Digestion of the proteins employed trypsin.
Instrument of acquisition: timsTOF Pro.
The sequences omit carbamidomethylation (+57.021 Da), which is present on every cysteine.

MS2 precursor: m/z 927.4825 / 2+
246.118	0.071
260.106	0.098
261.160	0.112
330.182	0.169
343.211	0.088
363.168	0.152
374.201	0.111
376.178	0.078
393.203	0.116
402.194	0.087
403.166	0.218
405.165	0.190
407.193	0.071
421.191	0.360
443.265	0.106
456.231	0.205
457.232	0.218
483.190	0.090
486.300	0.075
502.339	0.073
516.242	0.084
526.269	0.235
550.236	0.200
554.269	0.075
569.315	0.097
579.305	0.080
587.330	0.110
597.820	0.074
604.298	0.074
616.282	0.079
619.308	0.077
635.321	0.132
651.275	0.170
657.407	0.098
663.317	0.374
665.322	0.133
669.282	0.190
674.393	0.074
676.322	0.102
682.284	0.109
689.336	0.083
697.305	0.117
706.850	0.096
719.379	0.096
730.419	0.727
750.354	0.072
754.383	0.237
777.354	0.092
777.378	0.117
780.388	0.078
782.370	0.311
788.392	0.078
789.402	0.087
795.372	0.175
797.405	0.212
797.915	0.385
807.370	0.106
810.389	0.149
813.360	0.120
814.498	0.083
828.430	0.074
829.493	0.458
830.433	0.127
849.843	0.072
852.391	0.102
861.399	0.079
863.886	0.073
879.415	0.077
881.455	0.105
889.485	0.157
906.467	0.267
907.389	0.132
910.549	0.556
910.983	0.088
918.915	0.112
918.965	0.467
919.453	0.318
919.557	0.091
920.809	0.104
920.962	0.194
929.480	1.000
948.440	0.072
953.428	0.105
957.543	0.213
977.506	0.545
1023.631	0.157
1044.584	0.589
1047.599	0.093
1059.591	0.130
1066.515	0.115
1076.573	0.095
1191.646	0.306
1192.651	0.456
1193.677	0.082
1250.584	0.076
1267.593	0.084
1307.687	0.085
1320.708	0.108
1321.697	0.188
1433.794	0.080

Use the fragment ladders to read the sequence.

The precursor, m/z 927.4825 with charge state 2+, has neutral mass 1852.950 Da.

The y series is read from the C-terminus and starts from water plus a proton (19.018):
y 502.339: +483.321 = an unassigned stretch
y 730.419: +228.080 = a gap that could be M + P, or N + N
y 829.493: +99.074 = V
y 957.543: +128.050 = Q
y 1044.584: +87.041 = S
y 1191.646: +147.062 = F
y 1320.708: +129.062 = E
y 1433.794: +113.086 = L/I
What remains between the final y ion and the whole peptide (MH+)? 420.16 = an unassigned stretch

b ladder from the N-terminus, baseline proton = 1.007:
b2 261.160: +260.153 = a gap that could be F + L/I
b3 421.191: +160.031 = C(+57.02)
b5 663.317: +242.126 = a gap that could be E + L/I, or K + N
b6 810.389: +147.072 = F

That gives [260.153]CLEFSQV[228.080][483.321]; these steps do not settle the rest. L = Leu or Ile.

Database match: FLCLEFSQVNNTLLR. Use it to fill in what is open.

FL weighs 260.152, for the gap of 260.153.
NN weighs 228.086, for the gap of 228.080.
TLLR weighs 483.317, for the gap of 483.321.
Its calculated mass is 1852.951 Da, and the precursor gives 1852.950.

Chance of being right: 99%
Fragment annotation:
261.160: b2
363.168: int(FSQ)
393.203: a3
403.166: int(CLE)
421.191: b3
502.339: y4
550.236: int(CLEF)
587.330: y10-H2O++
635.321: a5
663.317: b5
730.419: y6
788.392: y13-H2O++
797.405: y13++
810.389: b6
829.493: y7
879.415: b7-H2O
918.965: p-NH3++
957.543: y8
1044.584: y9
1191.646: y10
1320.708: y11
1433.794: y12